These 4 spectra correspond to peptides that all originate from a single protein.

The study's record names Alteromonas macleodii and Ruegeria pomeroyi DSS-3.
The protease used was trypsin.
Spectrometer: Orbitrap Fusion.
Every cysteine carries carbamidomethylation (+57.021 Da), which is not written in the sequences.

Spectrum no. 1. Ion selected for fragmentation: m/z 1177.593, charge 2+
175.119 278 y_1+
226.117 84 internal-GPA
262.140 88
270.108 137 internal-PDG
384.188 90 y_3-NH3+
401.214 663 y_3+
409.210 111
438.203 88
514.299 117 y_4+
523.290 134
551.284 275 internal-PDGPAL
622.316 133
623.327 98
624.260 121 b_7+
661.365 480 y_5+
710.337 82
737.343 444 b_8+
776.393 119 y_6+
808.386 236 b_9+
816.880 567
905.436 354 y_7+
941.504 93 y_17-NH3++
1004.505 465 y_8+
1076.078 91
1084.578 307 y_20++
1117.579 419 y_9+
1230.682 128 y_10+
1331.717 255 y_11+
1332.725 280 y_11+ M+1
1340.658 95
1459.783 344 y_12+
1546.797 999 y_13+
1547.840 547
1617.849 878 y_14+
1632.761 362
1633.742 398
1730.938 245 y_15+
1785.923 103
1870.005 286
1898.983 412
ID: ADPDGPALASQTLLVEDFLPER
How sure: 0.99

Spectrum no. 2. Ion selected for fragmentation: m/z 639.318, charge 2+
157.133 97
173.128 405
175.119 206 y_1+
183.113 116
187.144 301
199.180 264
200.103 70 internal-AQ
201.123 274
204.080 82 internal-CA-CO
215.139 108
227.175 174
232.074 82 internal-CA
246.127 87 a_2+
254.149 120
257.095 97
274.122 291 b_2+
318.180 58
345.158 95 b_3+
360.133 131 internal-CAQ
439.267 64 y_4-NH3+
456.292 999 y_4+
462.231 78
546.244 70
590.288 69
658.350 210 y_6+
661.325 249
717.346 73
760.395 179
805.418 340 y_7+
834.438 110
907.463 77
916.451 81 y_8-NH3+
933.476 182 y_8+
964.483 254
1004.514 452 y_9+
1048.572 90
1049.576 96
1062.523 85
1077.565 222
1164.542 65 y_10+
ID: ICAQFSDPLAR
How sure: 0.99
Likely also present: TVLGFVAQGTER (2+, m/z 639.35): b_2+ 201.123, y_4+ 462.231, y_5+ 590.288, y_6+ 661.325, y_7+ 760.395, y_8+ 907.463, y_9+ 964.483, y_10+ 1077.565

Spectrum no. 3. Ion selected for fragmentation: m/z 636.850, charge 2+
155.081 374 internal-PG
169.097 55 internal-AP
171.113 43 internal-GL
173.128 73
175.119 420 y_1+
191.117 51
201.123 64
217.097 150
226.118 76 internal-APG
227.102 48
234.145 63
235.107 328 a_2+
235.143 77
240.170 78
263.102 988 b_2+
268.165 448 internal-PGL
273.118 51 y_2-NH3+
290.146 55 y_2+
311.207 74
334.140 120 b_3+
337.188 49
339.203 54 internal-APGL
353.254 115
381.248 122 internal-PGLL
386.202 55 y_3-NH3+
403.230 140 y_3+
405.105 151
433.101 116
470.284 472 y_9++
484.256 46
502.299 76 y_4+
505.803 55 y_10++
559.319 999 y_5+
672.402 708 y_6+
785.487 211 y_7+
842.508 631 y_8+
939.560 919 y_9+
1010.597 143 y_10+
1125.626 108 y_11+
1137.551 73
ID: FDAPGLLGVLDR
How sure: 0.99

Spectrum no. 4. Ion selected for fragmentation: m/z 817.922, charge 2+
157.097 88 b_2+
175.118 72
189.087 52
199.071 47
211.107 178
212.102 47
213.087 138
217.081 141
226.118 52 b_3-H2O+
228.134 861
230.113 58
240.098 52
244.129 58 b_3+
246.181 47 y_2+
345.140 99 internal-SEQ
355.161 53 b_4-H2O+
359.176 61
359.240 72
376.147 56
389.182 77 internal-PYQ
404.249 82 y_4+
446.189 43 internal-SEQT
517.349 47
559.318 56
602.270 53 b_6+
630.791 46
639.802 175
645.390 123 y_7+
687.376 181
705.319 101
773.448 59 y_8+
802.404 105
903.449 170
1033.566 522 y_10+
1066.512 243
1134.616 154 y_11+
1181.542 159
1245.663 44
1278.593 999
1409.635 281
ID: GVSEQTPYQGALSAVK
How sure: 0.99
Likely also present: VQMPDYTDQAELAR (2+, m/z 818.88): y_1+ 175.118, b_2+ 228.134, b_3+ 359.176, y_3+ 359.240, y_5+ 559.318, y_6+ 687.376, y_7+ 802.404, y_8+ 903.449, y_9+ 1066.512, y_10+ 1181.542, y_11+ 1278.593, y_12+ 1409.635

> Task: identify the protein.
PAN domain protein (SPO0133, Q5LWT4, Ruegeria pomeroyi).